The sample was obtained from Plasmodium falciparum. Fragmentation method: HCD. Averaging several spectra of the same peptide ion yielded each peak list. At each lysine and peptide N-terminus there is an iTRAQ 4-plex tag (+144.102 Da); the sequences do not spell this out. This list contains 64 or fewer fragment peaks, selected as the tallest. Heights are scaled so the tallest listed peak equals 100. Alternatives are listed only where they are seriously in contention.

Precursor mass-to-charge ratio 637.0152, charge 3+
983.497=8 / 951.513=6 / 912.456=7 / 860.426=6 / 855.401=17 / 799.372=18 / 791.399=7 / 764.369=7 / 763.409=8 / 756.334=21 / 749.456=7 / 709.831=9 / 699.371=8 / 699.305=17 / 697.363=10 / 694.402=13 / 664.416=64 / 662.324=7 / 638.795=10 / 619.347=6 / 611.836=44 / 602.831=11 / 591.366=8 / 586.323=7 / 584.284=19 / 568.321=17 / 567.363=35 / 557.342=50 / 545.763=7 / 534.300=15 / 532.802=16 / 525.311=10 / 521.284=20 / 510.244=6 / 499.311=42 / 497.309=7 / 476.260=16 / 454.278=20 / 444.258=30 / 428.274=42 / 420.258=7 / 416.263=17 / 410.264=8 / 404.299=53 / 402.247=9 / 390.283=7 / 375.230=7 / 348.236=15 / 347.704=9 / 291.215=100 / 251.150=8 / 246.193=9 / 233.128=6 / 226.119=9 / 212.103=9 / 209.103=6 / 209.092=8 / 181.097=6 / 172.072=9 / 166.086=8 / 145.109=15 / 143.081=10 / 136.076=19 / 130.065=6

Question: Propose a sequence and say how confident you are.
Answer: EGIIHLIEYYNEK
How sure: 0.99

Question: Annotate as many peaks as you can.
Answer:
136.076 imm Y
145.109 intact tag
291.215 y1
347.704 b5 2+
402.247 y2-H2O
416.263 a3
420.258 y2
444.258 b3
525.311 b8 2+
534.300 y3
557.342 b4
694.402 b5
697.363 y4
860.426 y5

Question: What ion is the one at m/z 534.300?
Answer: m/z 534.300 is due to y3, that is, the last 3 residues (NEK), charge 1+.

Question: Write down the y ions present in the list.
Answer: y1, y2, y3, y4 and y5.

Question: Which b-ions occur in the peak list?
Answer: b3, b4, b5 and b8.